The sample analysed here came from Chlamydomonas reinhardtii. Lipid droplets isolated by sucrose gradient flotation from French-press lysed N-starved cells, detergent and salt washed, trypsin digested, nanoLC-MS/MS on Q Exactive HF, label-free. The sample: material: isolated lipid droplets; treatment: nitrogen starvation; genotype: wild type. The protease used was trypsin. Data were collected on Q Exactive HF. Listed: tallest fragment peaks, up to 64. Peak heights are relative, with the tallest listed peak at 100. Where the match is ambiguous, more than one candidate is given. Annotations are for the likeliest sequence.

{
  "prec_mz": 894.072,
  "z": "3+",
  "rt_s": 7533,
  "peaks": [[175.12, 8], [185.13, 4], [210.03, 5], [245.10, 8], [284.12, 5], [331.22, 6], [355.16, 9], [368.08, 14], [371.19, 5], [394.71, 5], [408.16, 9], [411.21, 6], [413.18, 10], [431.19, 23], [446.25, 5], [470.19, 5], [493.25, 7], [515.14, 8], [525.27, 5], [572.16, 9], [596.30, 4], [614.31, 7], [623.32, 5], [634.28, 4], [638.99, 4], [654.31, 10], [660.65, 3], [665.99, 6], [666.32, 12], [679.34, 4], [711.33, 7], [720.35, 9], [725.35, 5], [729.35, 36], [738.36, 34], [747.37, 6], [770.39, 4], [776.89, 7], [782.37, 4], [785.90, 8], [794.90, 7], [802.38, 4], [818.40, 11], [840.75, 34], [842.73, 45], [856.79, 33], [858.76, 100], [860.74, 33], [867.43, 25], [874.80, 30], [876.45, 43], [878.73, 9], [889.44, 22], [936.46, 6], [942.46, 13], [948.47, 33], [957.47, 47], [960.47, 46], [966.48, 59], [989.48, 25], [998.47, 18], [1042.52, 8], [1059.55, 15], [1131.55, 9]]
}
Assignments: 175.12: y1 +R | 331.22: y2 +R | 446.25: y3 +D | 394.71: y6++ +ARD | 623.32: y11++ | 738.36: y13++ +TE | 794.90: y14++ +I | 876.45: y15++ +Y | 998.47: y17++ +PM[+15.9949] | 368.08: b3 +C[+47.9847]SE | 515.14: b4 +F | 572.16: b5 +G | 614.31: y11-H2O++ | 729.35: y13-H2O++ | 785.90: y14-H2O++ | 867.43: y15-H2O++ | 966.48: y17-CH4SO++ | 989.48: y17-H2O++ | 371.19: internal IADA | 408.16: internal PM[+15.9949]Y
ID: C[+47.9847]SEFGIPM[+15.9949]YITETGIADARDDRR
Est. probability: 85%
PTMs: trioxidation on C1 and oxidation on M8
Monoisotopic mass: 2679.1905 Da
Share of listed intensity explained: 33%
Bond coverage: 12 of 22
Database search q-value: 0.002
Protein match: Glycoside hydrolase (CHLRE_03g171050v5, A0A2K3DX29)
Position in protein: 348-370
Organism: Chlamydomonas reinhardtii
Residues whose order the peaks leave open: C1-E3, P7-M8, T11-E12, T13-D17, A18-D20